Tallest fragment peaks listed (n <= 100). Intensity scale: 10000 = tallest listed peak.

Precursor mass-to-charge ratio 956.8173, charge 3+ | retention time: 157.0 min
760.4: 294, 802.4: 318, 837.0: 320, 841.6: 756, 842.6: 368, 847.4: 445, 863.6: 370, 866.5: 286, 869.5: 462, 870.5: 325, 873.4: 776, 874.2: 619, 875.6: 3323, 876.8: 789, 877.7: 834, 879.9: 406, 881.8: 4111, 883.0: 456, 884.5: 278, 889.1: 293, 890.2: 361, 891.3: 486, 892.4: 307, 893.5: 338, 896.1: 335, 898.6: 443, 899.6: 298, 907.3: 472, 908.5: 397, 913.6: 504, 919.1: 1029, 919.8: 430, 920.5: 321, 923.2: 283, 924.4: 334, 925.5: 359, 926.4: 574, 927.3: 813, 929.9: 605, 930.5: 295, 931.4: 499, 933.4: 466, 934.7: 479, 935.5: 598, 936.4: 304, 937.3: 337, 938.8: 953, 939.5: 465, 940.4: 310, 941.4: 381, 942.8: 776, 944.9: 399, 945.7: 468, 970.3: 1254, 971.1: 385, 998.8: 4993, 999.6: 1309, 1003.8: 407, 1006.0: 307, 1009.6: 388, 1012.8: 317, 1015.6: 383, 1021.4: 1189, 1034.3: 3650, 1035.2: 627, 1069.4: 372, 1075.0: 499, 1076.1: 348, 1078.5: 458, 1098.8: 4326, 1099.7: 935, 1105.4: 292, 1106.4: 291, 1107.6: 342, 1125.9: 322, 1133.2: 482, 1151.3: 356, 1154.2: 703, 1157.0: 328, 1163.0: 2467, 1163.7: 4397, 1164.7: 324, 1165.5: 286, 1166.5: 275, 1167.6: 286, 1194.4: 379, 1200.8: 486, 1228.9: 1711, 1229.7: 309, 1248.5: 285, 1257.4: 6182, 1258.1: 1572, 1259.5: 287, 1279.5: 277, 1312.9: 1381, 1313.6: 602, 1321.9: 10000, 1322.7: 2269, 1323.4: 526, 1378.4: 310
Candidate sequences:
1. IIEGMEEAGSVALEELVEKEKDRFF: almost certain
Modified residues: none; Molecular formula: C127H202N30O43S; Mass error: +1.3 ppm; Matched intensity: 45%; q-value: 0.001
Explained peaks:
- 970.3: y16^2
- 998.8: y17^2
- 1034.3: y18^2
- 1163.0: y20^2
- 1228.9: y21^2
- 1257.4: y22^2
- 1321.9: y23^2
- 881.8: y23^3
- 802.4: b7
- 930.5: b9
- 1312.9: y23-H2O^2
- 1098.8: y8 or y19^2

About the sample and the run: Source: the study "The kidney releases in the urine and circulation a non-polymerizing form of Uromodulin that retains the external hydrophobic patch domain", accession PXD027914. The sample under study is from Homo sapiens. The sample: method: Orbitrap Fusion Lumos, chymotrypsin digest, CID. The digest was prepared with chymotrypsin. Fragment ions were generated by CID. Fragments were measured at unit resolution, so match them within 0.5 m/z.